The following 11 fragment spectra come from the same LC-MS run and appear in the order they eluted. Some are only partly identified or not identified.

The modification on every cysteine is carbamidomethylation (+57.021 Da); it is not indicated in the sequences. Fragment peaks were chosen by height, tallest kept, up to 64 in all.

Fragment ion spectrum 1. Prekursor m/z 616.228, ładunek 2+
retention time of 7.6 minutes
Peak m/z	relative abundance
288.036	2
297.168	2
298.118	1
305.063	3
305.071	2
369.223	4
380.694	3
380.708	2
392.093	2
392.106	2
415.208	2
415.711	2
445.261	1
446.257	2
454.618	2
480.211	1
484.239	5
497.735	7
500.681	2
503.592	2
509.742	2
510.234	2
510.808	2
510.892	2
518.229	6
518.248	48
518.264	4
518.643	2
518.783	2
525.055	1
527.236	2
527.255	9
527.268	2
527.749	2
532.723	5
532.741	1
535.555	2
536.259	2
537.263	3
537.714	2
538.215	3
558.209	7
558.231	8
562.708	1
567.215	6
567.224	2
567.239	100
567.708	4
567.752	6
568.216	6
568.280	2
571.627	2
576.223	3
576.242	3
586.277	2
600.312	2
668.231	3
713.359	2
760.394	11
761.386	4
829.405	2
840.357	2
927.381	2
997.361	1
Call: S[Phospho]HS[Phospho]PMSNRR (more likely than not); or S[Phospho]HSPMS[Phospho]NRR (less likely)
Same sequence; the site is what is uncertain.
Measured neutral mass: 1230.441 Da
Annotation for the first candidate: prec-H3PO4²⁺ = 567.239; y8²⁺ = 532.723; y6²⁺ = 380.694; b2 = 305.063; y7-H3PO4 = 829.405; y7 = 927.381; y7-H3PO4²⁺ = 415.208; int(PMSNR) = 586.277; y3 = 445.261

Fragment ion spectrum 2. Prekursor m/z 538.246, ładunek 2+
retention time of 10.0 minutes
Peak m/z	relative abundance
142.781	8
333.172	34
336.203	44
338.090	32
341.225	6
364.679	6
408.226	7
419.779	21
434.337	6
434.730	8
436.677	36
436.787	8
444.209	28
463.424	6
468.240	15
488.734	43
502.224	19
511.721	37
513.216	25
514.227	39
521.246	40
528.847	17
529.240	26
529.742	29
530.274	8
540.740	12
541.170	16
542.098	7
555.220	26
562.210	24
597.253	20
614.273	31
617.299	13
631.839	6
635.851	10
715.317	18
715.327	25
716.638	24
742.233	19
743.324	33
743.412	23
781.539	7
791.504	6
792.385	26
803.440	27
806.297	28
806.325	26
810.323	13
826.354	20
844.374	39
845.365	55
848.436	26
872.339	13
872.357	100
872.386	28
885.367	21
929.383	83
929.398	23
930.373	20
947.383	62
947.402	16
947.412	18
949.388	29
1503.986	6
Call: LRY[Phospho]TEEGK (almost certain)
Calculated mass: 1074.4747 Da
Measured neutral mass: 1074.477 Da
Annotation: b6 = 872.357; b7 = 929.383; b6²⁺ = 436.677; y3 = 333.172; b5 = 743.324; b4 = 614.273; prec-H2O²⁺ iso1 = 529.742; y4-H2O = 444.209; y6 = 806.297; prec-H2O²⁺ = 529.240; b3 = 513.216; b4-NH3 = 597.253; a5 = 715.317

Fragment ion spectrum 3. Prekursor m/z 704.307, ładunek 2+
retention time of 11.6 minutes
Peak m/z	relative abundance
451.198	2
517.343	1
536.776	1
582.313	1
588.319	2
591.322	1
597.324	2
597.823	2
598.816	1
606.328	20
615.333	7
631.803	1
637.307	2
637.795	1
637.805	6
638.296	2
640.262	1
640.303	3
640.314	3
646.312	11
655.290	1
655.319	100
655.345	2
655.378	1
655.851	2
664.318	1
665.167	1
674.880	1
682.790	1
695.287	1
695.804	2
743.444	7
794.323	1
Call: S[Phospho]SRSS[Phospho]PELTRK (less likely); or SS[Phospho]RSS[Phospho]PELTRK (less likely); or SSRS[Phospho]S[Phospho]PELTRK (less likely)
Same sequence; the site is what is uncertain.
Measured neutral mass: 1406.599 Da
Annotation for the first candidate: prec-H3PO4²⁺ = 655.319; y6 = 743.444; prec-NH3²⁺ = 695.804; b5 = 665.167; y4 = 517.343; prec-H2O²⁺ = 695.287

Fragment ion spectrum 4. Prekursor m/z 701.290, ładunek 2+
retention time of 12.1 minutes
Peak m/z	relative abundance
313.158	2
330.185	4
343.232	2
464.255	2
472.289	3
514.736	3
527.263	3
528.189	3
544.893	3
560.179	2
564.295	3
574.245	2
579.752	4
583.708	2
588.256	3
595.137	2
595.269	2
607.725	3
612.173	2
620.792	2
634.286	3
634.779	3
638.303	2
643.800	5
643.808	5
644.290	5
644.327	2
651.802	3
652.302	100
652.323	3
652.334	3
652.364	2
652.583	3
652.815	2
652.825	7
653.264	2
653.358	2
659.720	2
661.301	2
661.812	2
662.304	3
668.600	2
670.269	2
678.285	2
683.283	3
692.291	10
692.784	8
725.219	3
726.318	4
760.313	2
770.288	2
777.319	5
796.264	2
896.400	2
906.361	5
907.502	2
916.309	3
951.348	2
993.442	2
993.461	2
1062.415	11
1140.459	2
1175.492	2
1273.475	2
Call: KLSS[Phospho]ETY[Phospho]SQAK (about even); or KLS[Phospho]SETY[Phospho]SQAK (less likely)
Same sequence; the site is what is uncertain.
Measured neutral mass: 1400.565 Da
Annotation for the first candidate: prec-H3PO4²⁺ = 652.302; y9-H3PO4 = 1062.415; prec-H2O²⁺ = 692.291; prec-NH3²⁺ = 692.784; y6 = 777.319; y7 = 906.361; b6 = 726.318; y10-H3PO4²⁺ = 588.256; y10-H3PO4 = 1175.492; int(TY[Phospho]SQ) = 560.179; y10 = 1273.475; b9-H2O²⁺ = 583.708

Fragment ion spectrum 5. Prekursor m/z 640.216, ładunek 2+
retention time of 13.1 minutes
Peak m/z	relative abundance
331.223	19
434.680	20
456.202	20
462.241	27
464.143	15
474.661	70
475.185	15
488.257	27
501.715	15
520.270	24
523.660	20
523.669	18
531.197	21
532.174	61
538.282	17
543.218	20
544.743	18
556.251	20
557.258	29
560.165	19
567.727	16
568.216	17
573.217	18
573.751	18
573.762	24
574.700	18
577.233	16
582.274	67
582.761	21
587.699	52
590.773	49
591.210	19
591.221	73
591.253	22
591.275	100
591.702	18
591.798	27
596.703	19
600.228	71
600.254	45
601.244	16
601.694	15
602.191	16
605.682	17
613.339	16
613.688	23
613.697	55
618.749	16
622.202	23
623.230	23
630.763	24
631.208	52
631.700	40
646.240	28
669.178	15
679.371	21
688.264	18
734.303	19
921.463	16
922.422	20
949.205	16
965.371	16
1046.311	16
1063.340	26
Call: SEDY[Phospho]MY[Phospho]RR (highly likely)
Calculated mass: 1278.4142 Da
Measured neutral mass: 1278.417 Da
Annotation: prec-H3PO4²⁺ = 591.221; y5²⁺ = 474.661; y6²⁺ = 532.174; y7-H2O²⁺ = 587.699; prec-H2O²⁺ = 631.208; prec-NH3²⁺ = 631.700; y6 = 1063.340; y6-NH3²⁺ = 523.660; y2 = 331.223; y7²⁺ = 596.703; y4-NH3 = 688.264; y6-NH3 = 1046.311; b6 = 949.205

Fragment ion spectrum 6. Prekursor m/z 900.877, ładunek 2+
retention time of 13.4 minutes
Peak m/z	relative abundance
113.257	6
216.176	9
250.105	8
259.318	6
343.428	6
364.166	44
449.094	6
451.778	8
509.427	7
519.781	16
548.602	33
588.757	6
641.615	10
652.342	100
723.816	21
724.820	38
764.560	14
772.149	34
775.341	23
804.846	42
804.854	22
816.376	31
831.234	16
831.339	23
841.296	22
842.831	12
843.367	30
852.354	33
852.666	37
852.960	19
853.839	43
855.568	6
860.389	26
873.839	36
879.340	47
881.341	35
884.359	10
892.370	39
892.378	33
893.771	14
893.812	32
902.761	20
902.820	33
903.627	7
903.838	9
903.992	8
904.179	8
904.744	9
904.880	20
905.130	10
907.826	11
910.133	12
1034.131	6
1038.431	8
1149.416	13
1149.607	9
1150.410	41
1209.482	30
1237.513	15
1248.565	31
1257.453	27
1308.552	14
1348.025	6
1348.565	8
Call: IHSGEKPY[Phospho]GCVECGK (highly likely)
Calculated mass: 1799.7372 Da
Measured neutral mass: 1799.739 Da
Annotation: b6 = 652.342; y3 = 364.166; prec-NH3²⁺ = 892.370; b10 = 1209.482; b11 = 1308.552; y9 = 1149.416

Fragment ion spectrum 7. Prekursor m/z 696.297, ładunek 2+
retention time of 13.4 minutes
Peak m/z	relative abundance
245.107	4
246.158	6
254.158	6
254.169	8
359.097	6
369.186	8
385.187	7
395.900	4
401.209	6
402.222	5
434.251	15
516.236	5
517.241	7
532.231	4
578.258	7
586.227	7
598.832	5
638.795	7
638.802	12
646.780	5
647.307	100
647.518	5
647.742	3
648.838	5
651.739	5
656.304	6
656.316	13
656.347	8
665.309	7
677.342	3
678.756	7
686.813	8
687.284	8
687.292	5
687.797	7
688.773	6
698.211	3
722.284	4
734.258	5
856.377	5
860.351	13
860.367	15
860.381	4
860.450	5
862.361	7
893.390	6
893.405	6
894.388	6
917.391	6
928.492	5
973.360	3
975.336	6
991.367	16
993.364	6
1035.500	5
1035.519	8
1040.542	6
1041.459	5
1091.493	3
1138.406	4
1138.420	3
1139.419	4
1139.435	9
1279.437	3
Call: RPPT[Phospho]PCSDPER (highly likely)
Calculated mass: 1390.5701 Da
Measured neutral mass: 1390.579 Da
Annotation: prec-H3PO4²⁺ = 647.307; b8 = 991.367; b4-H3PO4 = 434.251; y7 = 860.351; prec-H2O²⁺ = 687.284; b2 = 254.158; y3 = 401.209; b8-H3PO4 iso1 = 894.388; b8-H3PO4 = 893.390; y4 = 516.236; b4 = 532.231; b8-H2O = 973.360; y9 = 1138.420

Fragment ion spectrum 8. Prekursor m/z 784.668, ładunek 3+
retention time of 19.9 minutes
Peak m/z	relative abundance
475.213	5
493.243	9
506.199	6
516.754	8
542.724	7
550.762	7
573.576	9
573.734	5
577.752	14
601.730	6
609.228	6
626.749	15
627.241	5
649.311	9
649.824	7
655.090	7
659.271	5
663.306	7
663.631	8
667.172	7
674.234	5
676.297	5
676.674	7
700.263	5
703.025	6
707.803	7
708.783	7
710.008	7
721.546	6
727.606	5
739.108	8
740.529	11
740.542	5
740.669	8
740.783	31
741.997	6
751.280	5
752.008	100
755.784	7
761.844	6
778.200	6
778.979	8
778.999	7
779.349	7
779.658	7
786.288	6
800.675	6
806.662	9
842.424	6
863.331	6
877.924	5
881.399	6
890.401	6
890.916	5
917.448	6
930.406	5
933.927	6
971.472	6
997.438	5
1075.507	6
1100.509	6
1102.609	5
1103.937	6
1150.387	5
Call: ARPMEGSLEEPQETSHSGS[Phospho]DK (less likely); or ARPMEGSLEEPQETSHS[Phospho]GSDK (less likely); or ARPMEGSLEEPQETS[Phospho]HSGSDK (less likely); or ARPMEGSLEEPQET[Phospho]SHSGSDK (less likely)
Same sequence; the site is what is uncertain.
Measured neutral mass: 2350.982 Da
Annotation for the first candidate: prec-H3PO4³⁺ = 752.008; y11²⁺ = 626.749; y11-H3PO4²⁺ = 577.752; y13²⁺ = 755.784; b12²⁺ = 663.306; b10²⁺ = 550.762; prec-NH3³⁺ = 778.999; b10 = 1100.509; b16-H2O²⁺ = 881.399; b8 = 842.424; b16²⁺ = 890.401; b17²⁺ = 933.927; b9 = 971.472; y5-H3PO4 = 475.213

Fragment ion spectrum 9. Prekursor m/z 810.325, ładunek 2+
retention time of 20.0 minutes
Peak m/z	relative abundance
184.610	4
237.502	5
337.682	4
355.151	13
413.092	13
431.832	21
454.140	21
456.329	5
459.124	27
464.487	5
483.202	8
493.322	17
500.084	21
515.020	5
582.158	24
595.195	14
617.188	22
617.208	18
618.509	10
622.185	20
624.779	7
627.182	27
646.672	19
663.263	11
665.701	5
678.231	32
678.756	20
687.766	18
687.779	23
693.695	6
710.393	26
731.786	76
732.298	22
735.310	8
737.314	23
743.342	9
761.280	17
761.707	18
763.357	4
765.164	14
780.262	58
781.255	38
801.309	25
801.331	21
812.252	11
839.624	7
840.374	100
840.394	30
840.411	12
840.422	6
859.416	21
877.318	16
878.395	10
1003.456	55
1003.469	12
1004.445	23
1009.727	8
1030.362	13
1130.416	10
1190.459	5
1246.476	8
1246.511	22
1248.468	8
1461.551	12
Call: GTSQY[Phospho]YPSYSGSSR (highly likely)
Calculated mass: 1618.6301 Da
Measured neutral mass: 1618.635 Da
Annotation: b6 = 780.262; y9 = 1003.456; y8 = 840.394; prec-H2O²⁺ = 801.309; b5 = 617.188; y11-H2O²⁺ = 678.756; y11²⁺ = 687.766; b7 = 877.318; y12 = 1461.551; y7 = 743.342; y10 = 1246.476

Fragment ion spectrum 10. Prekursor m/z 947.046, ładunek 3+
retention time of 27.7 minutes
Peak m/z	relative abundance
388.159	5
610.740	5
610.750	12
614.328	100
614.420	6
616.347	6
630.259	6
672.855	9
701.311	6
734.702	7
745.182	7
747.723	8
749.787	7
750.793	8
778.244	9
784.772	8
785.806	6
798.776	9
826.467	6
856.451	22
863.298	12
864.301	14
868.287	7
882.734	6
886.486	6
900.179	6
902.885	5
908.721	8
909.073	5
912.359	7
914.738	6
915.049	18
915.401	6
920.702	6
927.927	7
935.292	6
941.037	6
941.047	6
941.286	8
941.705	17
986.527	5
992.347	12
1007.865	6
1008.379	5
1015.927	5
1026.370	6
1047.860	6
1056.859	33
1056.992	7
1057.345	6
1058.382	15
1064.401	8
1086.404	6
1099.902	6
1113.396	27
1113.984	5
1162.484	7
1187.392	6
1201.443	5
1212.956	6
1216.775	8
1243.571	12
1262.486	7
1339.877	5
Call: S[Phospho]QTTTERDSDT[Phospho]DVEEEELPVENR (less likely); or SQTTT[Phospho]ERDSDT[Phospho]DVEEEELPVENR (less likely); or SQTTTERDS[Phospho]DT[Phospho]DVEEEELPVENR (less likely); or S[Phospho]QTTTERDS[Phospho]DTDVEEEELPVENR (less likely)
Same sequence; the site is what is uncertain.
Measured neutral mass: 2838.116 Da
Annotation for the first candidate: y5 = 614.328; b17²⁺ = 1056.859; b18²⁺ = 1113.396; y7 = 856.451; y10 = 1243.571; b16²⁺ = 992.347; b14²⁺ = 863.298; b13²⁺ = 798.776; b18-H3PO4²⁺ = 1064.401; y15-NH3²⁺ = 912.359; b13-H3PO4²⁺ = 749.787; b20-H3PO4²⁺ = 1162.484; prec-H2O³⁺ = 941.037; b9 = 1086.404; b17-H2O²⁺ = 1047.860; b17-H3PO4²⁺ = 1007.865; b10 = 1201.443

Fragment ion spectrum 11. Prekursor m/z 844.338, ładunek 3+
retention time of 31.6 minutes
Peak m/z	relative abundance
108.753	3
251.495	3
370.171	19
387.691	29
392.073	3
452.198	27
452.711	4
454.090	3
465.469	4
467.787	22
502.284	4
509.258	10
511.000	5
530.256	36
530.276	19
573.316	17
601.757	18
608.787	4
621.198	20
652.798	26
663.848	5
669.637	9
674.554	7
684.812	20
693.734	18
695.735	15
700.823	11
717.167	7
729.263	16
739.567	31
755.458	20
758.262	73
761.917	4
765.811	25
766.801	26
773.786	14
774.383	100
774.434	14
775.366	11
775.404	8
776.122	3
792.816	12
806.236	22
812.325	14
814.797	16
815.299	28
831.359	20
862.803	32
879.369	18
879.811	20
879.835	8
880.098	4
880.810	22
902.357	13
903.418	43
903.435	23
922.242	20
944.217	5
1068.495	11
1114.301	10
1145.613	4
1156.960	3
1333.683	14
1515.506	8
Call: EKEDNS[Phospho]SEEEEEIEPFPEER (about even); or EKEDNSS[Phospho]EEEEEIEPFPEER (less likely)
Same sequence; the site is what is uncertain.
Measured neutral mass: 2529.992 Da
Annotation for the first candidate: y6 = 774.383; b12²⁺ = 758.262; y7 = 903.418; y4 = 530.256; y6²⁺ = 387.691; b13²⁺ iso1 = 815.299; b13-H3PO4²⁺ = 765.811; y13²⁺ = 831.359; b11²⁺ = 693.734; b13²⁺ = 814.797; b12 = 1515.506

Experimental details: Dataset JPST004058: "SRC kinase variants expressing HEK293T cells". The sample derives from Homo sapiens. The proteins were cleaved with trypsin.